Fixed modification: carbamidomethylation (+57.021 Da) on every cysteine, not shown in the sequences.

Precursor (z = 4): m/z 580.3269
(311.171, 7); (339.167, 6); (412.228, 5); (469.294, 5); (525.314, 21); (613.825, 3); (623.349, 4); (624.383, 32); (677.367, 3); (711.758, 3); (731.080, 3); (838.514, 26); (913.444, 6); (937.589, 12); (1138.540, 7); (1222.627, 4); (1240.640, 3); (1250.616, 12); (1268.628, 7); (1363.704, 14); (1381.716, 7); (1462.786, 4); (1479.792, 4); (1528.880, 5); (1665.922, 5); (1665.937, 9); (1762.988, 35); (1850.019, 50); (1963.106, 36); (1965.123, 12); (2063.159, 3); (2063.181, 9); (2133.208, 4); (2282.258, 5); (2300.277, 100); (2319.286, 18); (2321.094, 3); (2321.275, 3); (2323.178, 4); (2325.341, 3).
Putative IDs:
1. QGAVISPHYDSLLVK(+86.04)VIAHGK, 0.90
Calculated mass: 2317.2794 Da
Explained intensity: 58%
Backbone bonds with an ion: 12 of 20
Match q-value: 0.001
Measured neutral mass: 2317.278 Da
Order not shown by the fragments: Q1-G2, A3-V4, Y9-L12, A18-K21
Explained peaks:
1850.019 → y16
1963.106 → y17
1762.988 → y15
624.383 → y6
838.514 → y7
525.314 → y5
1363.704 → b13-H2O
1250.616 → b12-H2O
937.589 → y8
1665.937 → y14
1381.716 → b13
1268.628 → b12
339.167 → b4-NH3
469.294 → y8 2+
1528.880 → y13
412.228 → y4
1462.786 → b14-H2O
2133.208 → y19
1240.640 → a12

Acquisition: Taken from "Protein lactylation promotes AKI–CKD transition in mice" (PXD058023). Organism: Mus musculus. Conditions of this sample: material: kidney. enzyme=trypsin. Instrument used: timsTOF Pro. The peak lists were processed by MaxQuant, which moves fragments of known charge to their 1+ m/z.